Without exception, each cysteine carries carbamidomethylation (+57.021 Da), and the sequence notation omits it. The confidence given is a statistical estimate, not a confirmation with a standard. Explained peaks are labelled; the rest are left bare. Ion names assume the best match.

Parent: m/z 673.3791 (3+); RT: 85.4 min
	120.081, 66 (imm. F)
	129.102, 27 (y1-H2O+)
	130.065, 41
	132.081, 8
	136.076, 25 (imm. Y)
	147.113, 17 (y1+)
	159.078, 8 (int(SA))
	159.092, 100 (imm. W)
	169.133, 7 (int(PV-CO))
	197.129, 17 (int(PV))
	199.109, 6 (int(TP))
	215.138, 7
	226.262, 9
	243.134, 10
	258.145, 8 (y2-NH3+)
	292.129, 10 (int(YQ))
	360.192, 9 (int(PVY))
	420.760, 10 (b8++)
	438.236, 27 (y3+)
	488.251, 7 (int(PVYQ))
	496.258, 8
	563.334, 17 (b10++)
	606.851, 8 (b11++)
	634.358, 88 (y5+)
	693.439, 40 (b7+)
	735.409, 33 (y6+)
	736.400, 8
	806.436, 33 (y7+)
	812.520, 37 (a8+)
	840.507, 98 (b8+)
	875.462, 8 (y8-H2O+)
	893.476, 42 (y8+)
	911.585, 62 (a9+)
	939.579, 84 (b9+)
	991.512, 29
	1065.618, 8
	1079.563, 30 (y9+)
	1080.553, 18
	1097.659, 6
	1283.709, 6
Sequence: VLRPGGLFVWSATPVYQK, secure
Formula: C97H148N24O23 | Theoretical neutral mass: 2017.1149 Da | Bonds covered: 9 of 17 | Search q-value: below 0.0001 | Observed mass: 2017.115 Da

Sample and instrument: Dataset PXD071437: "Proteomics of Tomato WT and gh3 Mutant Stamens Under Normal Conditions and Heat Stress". Organism: Solanum lycopersicum. Sample conditions: strain: Micro-Tom; material: stamens from 10 mm floral buds. The protein sample was treated with trypsin for digestion. What were the spectra measured on? Q Exactive.